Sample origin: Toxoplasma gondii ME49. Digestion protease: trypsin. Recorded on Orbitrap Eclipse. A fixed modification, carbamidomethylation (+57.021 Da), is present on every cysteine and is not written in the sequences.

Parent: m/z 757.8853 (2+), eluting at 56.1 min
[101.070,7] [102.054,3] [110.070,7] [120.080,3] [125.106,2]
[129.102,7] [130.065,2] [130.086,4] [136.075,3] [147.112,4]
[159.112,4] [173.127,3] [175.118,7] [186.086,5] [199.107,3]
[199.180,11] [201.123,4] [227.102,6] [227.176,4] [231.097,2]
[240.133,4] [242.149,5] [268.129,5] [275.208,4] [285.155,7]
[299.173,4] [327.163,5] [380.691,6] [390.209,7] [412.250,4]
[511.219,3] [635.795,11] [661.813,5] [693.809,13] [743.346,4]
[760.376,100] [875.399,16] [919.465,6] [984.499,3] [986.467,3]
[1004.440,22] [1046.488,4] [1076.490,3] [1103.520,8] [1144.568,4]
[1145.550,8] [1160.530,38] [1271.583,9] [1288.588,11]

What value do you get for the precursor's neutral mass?
1513.756 Da, calculated as (m/z − 1.00728) × 2.

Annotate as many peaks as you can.
  175.118 y1+
  390.209 y3+
  760.376 y6+
  380.691 y6++
  875.399 y7+
  1004.440 y8+
  1103.520 y9+
  1160.530 y10+
  1288.588 y11+
  227.176 b2+
  412.250 b4+
  743.346 y6-NH3+
  1271.583 y11-NH3+
  635.795 y11-H2O++
  199.180 a2+
  173.127 int(LS-CO)
  186.086 int(QG)
  201.123 int(LS)
  242.149 int(LQ)
  285.155 int(QGV)
  299.173 int(LQG)
  101.070 Imm-Q
  102.054 Imm-E

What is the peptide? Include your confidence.
1) LLQGVEDPCLSQR | high